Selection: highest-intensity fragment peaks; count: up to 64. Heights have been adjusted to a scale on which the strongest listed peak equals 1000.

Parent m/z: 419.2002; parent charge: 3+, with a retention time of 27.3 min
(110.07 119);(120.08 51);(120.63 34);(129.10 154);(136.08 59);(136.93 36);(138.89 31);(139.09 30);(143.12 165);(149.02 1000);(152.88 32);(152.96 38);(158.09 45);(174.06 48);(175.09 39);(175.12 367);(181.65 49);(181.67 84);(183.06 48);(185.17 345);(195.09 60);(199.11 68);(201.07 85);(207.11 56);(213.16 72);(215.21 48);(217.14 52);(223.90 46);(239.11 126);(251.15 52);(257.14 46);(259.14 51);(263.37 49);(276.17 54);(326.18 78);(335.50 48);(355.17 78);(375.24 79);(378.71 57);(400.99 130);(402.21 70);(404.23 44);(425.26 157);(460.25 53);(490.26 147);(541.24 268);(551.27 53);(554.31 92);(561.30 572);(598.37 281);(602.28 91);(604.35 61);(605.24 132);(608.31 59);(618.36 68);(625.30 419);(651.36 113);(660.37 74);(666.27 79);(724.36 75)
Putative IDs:
1) RM(+15.99)DADPEHLR, 90%
PTMs: oxidation on M2
Calculated monoisotopic mass: 1254.5775 Da
Mass error: +1.0 ppm
Share of listed intensity explained: 21%
Bond coverage: 4 of 9
Species: Mycobacterium tuberculosis
Peak annotations: 175.12 is y1 | 425.26 is y3 | 554.31 is y4 | 651.36 is y5 | 326.18 is y5 2+ | 605.24 is b5 | 541.24 is b9 2+ | 158.09 is y1-NH3 | 355.17 is b3-CH4SO | 110.07 is H immonium

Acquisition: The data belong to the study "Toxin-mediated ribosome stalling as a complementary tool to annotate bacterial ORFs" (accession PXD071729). The biological source of the sample is Mycobacterium tuberculosis H37Rv. Protein digestion was performed with trypsin. Spectra from Orbitrap Eclipse.